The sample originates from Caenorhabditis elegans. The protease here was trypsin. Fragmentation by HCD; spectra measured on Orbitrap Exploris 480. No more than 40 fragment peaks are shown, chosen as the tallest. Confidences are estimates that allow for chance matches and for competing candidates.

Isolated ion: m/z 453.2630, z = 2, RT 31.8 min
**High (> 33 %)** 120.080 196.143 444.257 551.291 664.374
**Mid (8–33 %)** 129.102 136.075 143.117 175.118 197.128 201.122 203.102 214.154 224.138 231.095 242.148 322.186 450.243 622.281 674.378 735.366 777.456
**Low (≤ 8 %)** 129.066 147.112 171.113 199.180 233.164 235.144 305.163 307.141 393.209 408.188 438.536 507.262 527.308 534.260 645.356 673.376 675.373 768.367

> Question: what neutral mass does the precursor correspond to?
Applying (m/z − 1.00728) × 2 yields 904.511 Da.

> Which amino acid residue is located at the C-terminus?
The residue is arginine (R).

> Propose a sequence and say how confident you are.
QLITQFR
Chance of being right: 0.99

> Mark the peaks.
120.080 imm(F), 175.118 y_1, 214.154 a_2, 224.138 b_2-H2O, 242.148 b_2, 305.163 y_2-NH3, 322.186 y_2, 444.257 parent-H2O++, 450.243 y_3, 534.260 y_4-NH3, 551.291 y_4, 664.374 y_5, 777.456 y_6

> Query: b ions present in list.
b2.

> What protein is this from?
DNA replication licensing factor mcm-5 (mcm-5, Q21902), residues 34 to 40.

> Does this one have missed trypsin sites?
Missed cleavages: none.

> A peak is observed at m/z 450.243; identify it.
Ion: y_3. m/z: 450.243. Corresponds to the last 3 residues (QFR), charge 1+.